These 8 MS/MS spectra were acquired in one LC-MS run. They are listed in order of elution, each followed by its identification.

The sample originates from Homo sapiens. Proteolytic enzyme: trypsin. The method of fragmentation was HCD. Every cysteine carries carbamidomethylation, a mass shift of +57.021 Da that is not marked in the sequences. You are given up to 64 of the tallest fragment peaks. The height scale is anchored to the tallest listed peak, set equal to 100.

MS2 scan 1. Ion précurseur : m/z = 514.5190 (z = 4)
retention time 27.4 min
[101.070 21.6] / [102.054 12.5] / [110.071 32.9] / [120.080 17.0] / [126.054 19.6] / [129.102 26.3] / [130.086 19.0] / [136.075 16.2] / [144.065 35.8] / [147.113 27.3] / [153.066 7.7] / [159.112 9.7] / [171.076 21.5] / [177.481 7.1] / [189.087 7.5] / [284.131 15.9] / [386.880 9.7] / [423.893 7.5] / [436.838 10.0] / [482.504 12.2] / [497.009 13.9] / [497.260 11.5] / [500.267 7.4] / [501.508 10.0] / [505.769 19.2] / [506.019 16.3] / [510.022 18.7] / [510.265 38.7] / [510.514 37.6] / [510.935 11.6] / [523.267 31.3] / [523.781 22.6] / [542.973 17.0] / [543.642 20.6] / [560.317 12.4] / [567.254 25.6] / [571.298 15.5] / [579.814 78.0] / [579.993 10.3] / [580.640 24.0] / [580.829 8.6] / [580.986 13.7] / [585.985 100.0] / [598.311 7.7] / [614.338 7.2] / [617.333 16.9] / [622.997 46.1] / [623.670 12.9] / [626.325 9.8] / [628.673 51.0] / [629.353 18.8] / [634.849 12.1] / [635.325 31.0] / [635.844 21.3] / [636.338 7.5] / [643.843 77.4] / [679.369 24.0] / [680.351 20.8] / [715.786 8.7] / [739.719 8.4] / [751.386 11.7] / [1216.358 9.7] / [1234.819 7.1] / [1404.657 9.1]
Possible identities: {"(ac)-EQERLAQLERAEQERK": 0.99}
Modified residues: acetylation on the N-terminus | Order taken from the database: R4-L5, E9-E12, Q13-R15
Assignments:
101.070,imm Q
102.054,imm E
129.102,y1-H2O+
130.086,y1-NH3+
144.065,a1+
147.113,y1+
284.131,b4-H2O++
386.880,y9+++
497.260,b8-NH3++
505.769,b8++
510.022,p-H2O++++
510.265,p-NH3++++
510.514,p-NH3++++ 13C
523.267,y8++
542.973,y13+++
560.317,y4+
567.254,b4-H2O+
571.298,y9-NH3++
579.814,y9++
585.985,y14+++
628.673,y15+++
634.849,y10-H2O++
635.325,y10-NH3++
643.843,y10++
679.369,y11++
751.386,b6-H2O+

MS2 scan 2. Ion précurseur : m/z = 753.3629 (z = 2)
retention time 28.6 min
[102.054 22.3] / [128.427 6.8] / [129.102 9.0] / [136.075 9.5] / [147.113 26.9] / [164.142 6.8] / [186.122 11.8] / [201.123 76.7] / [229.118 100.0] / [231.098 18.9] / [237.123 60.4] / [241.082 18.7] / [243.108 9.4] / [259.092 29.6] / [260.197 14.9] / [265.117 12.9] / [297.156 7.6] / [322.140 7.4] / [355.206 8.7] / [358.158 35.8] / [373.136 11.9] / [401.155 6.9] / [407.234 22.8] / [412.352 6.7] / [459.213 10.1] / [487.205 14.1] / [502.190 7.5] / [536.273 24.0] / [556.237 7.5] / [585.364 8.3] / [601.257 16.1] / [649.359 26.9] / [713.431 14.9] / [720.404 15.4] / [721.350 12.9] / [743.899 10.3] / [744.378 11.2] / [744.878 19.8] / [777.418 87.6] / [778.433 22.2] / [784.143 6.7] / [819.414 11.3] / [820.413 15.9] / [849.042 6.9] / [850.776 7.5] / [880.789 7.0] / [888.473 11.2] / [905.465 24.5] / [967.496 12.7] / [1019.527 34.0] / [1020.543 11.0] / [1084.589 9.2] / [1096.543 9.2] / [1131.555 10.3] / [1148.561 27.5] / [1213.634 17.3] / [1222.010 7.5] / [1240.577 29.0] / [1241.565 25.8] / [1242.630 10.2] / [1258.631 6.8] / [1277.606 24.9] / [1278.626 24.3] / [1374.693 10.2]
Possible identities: {"VEEENQGALEM(ox)IK": 0.99}
Modified residues: oxidation on M11 | Order taken from the database: V1-E2
Assignments:
102.054,imm E
129.102,y1-H2O+
147.113,y1+
201.123,a2+
229.118,b2+
231.098,int. EE-CO
241.082,int. EE-H2O
243.108,int. NQ
259.092,int. EE
260.197,y2+
358.158,b3+
373.136,int. EEN
407.234,y3+
487.205,b4+
536.273,y4+
585.364,y5-CH4SO+
601.257,b5+
649.359,y5+
720.404,y6+
777.418,y7+
905.465,y8+
1019.527,y9+
1131.555,y10-NH3+
1148.561,y10+
1277.606,y11+

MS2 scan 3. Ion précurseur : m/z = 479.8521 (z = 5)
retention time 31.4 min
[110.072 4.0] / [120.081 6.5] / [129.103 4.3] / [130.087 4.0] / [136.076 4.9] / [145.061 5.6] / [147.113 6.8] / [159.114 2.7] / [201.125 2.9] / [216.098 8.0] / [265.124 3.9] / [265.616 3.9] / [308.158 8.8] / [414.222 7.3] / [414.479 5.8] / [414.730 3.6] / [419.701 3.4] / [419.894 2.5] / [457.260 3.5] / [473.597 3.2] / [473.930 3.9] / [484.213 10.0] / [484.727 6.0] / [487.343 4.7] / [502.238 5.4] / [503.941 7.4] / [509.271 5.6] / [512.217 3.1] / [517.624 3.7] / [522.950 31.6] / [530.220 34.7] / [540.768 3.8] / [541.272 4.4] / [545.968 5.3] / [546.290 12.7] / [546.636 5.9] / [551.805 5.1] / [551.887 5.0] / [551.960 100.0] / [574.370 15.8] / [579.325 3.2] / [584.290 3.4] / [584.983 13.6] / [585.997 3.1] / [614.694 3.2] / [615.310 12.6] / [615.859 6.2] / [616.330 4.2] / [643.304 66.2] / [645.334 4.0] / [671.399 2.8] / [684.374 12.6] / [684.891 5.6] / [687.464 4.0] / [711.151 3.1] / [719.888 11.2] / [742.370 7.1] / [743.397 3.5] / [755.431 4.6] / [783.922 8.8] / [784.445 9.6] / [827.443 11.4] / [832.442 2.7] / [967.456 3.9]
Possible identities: {"(ac)-ERDSLVSGAAHREEELSALRK": 0.99}
Modified residues: acetylation on the N-terminus | Order taken from the database: E1-S4, H11-L16, A18-R20
Assignments:
110.072,imm H
129.103,y1-H2O+
130.087,y1-NH3+
145.061,int. SG
147.113,y1+
201.125,int. SL
216.098,int. SGA
265.616,b4++
487.343,y4+
503.941,y13+++
512.217,b4-H2O+
522.950,y14+++
530.220,b4+
551.960,y15+++
574.370,y5+
584.983,y16+++
615.310,a5+
643.304,b5+
684.374,y11++
719.888,y12++
742.370,b6+
783.922,y14++
827.443,y15++

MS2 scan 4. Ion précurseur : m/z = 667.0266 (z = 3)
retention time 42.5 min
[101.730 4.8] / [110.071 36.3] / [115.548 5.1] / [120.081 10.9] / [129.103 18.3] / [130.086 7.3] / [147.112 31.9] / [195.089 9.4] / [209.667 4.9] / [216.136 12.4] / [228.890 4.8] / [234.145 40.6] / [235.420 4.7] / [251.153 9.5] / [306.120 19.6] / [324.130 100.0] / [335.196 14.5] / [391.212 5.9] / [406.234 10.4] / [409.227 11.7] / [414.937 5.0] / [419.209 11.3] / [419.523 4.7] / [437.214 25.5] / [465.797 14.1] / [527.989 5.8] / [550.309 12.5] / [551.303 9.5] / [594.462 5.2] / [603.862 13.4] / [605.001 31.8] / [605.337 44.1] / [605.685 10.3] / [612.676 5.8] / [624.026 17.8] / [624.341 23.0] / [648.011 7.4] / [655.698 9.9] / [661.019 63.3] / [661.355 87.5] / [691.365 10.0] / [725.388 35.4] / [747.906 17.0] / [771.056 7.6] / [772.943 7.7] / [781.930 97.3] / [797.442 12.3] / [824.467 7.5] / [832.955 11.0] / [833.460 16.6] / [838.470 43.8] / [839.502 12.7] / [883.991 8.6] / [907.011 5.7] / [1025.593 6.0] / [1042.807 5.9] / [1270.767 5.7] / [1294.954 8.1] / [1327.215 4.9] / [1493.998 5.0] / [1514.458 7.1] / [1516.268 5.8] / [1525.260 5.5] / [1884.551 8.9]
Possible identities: {"EGHILQDFEGRVIVATSK": 0.99}
Modified residues: none | Order taken from the database: E1-G2, D7-E9, G10-V14
Assignments:
110.071,imm H
120.081,imm F
129.103,y1-H2O+
130.086,y1-NH3+
147.112,y1+
195.089,int. GH
216.136,y2-H2O+
234.145,y2+
306.120,b3-H2O+
324.130,b3+
335.196,y3+
406.234,y4+
419.209,b4-H2O+
437.214,b4+
465.797,y9++
550.309,b5+
605.001,y16+++
605.337,y16+++ 13C
661.019,p-H2O+++
661.355,y12++
725.388,y13++
781.930,y14++
832.955,b15++
833.460,b15++ 13C
838.470,y15++
907.011,y16++

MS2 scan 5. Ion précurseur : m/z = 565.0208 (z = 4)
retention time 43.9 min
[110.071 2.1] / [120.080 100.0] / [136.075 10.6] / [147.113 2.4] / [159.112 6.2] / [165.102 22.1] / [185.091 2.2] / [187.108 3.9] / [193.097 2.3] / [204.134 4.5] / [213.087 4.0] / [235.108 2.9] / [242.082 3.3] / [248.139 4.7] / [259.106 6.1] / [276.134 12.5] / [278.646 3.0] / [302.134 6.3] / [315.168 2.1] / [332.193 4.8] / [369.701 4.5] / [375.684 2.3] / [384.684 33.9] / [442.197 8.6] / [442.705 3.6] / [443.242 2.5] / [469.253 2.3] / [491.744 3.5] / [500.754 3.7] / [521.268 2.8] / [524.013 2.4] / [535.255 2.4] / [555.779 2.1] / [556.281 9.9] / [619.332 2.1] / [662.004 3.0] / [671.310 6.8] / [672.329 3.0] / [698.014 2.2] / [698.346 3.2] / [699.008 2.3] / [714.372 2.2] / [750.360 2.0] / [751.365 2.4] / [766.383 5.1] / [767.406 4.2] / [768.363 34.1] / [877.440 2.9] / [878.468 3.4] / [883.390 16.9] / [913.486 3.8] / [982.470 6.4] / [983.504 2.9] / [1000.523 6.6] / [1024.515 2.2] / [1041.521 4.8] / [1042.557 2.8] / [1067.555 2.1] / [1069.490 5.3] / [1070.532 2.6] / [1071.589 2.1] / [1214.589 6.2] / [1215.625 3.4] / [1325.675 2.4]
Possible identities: {"FQFERLGYFSVDPDSHQGK": 0.99}
Modified residues: none | Order taken from the database: F1-Q2, F3-Y8
Assignments:
110.071,imm H
120.080,imm F
136.075,imm Y
147.113,y1+
185.091,int. DP-CO
187.108,y2-NH3+
204.134,y2+
213.087,int. DP
235.108,int. FS
248.139,a2+
259.106,b2-NH3+
276.134,b2+
278.646,y5++
302.134,int. SVD
315.168,y3-NH3+
332.193,y3+
375.684,y7-H2O++
384.684,y7++
442.197,y8++
469.253,y4+
521.268,b8++
535.255,y10++
556.281,y5+
671.310,y6+
750.360,y7-H2O+
768.363,y7+
883.390,y8+
982.470,y9+
1041.521,b8+
1069.490,y10+

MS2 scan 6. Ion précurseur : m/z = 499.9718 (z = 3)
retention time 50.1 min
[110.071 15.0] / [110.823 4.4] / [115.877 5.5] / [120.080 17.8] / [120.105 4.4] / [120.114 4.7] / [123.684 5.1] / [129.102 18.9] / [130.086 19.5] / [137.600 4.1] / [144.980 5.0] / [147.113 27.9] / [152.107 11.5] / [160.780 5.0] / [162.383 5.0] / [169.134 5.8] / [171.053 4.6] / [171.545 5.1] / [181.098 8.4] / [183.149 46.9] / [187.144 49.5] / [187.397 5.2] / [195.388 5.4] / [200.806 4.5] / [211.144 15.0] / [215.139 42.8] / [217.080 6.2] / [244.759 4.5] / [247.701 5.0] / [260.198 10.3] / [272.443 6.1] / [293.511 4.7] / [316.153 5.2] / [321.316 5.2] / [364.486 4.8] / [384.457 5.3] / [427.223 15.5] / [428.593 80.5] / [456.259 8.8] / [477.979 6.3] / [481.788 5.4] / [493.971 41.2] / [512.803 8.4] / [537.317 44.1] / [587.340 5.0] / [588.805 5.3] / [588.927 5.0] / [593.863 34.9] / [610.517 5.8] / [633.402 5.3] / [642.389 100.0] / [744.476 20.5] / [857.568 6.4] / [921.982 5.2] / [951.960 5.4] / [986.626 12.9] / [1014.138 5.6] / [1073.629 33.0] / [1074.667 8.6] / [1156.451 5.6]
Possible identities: {"LTPLSEISQRLLK": 0.99}
Modified residues: none | Order taken from the database: L1-T2, S5-E6, S8-R10
Assignments:
129.102,y1-H2O+
130.086,y1-NH3+
147.113,y1+
183.149,int. PL-CO
187.144,y3++
211.144,int. PL
215.139,b2+
217.080,int. SE
260.198,y2+
427.223,int. PLSE
428.593,y11+++
493.971,p-H2O+++
537.317,y9++
593.863,y10++
642.389,y11++
744.476,y6+
857.568,y7+
1073.629,y9+

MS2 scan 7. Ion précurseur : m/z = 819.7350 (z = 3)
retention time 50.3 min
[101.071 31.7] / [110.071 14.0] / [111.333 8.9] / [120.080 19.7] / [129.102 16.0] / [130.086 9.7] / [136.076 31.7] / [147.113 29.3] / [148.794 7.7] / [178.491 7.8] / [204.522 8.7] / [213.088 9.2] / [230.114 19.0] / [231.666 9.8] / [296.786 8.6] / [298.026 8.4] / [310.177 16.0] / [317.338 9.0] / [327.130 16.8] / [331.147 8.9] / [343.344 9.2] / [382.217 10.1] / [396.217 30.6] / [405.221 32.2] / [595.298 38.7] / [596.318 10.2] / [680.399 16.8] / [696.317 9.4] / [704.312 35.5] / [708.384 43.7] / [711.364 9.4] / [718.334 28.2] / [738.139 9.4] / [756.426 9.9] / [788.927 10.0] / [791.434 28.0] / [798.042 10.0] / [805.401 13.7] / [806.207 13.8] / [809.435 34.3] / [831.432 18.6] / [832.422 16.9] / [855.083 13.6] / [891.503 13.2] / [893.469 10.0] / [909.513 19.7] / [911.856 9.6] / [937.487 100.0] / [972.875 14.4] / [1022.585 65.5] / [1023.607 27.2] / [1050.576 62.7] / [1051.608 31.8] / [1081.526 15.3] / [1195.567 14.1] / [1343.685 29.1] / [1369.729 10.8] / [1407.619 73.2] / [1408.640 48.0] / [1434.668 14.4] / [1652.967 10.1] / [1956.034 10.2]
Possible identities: {"RYFQLTQLPDNSYIM(ox)NFYK": 0.99}
Modified residues: oxidation on M15 | Order taken from the database: R1-Q4, P9-D10, N11-I14, M15-F17
Assignments:
101.071,imm Q
120.080,imm F
129.102,y1-H2O+
130.086,y1-NH3+
136.076,imm Y
147.113,y1+
213.088,int. PD
230.114,int. TQ
310.177,y2+
327.130,int. PDN
396.217,b6-H2O++
405.221,b6++
595.298,b4+
704.312,y11++
708.384,b5+
718.334,y5+
791.434,b6-H2O+
805.401,b13-NH3++
809.435,b6+
937.487,b7+
1022.585,a8+
1050.576,b8+
1195.567,y9+
1407.619,y11+

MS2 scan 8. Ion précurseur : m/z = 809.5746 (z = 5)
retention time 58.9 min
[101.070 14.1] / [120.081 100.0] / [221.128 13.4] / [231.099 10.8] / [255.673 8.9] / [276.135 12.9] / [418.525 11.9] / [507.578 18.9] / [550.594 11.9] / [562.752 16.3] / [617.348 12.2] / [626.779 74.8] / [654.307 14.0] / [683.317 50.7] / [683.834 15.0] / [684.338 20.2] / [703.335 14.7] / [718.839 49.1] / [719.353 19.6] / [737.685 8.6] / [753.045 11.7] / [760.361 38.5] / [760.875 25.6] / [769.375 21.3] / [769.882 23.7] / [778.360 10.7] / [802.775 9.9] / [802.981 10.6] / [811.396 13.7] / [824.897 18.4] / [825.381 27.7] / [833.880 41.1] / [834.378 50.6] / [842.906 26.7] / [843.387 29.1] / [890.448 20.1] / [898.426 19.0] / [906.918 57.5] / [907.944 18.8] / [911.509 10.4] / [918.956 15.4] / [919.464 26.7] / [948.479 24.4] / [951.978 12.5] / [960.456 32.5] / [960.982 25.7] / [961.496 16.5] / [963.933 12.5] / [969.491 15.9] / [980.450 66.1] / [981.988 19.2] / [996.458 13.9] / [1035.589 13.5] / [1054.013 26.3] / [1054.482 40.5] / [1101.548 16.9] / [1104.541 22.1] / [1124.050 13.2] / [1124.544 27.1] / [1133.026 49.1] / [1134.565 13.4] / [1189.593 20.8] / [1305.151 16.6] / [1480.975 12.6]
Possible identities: {"PFGHDHFSAQQLATELGTFFQEEEM(ox)YRVDHYLGK": 0.90}
Modified residues: oxidation on M25 | Order taken from the database: P1-H6, F7-Q10, G17-F19, Q21-E22, E23-D29, H30-K34
Assignments:
101.070,imm Q
120.081,imm F
231.099,b6+++
276.135,int. FQ
562.752,b10++
617.348,y5+
626.779,b11++
683.317,b12++
718.839,b13++
760.361,b14-H2O++
769.375,b14++
769.882,b14++ 13C
778.360,y12++
825.381,b15-NH3++
833.880,b15++
834.378,y13-NH3++
906.918,y14++
960.456,b18-H2O++
980.450,y15++
1133.026,y18++